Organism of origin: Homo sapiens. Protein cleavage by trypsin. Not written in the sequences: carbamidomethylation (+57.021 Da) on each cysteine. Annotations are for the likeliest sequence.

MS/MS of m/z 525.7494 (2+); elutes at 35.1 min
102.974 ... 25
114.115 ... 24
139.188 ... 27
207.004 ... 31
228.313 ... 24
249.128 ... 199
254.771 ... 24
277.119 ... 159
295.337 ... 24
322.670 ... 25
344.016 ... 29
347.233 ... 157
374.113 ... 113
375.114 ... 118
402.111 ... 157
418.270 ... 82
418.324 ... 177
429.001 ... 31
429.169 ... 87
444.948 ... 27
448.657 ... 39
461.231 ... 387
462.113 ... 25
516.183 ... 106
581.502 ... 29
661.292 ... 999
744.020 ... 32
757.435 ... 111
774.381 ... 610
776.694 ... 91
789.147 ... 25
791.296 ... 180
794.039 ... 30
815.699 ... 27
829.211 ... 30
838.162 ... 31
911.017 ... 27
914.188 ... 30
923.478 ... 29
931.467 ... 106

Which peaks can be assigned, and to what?
a2 at 249.128, b2 at 277.119, y3 at 347.233, y4 at 418.270, y7^2 at 461.231, y5 at 661.292, y6 at 774.381, b6 at 791.296

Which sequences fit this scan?
* EFIY(ph)ASLK | almost certain

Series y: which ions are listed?
y3, y4, y5, y6 and y7.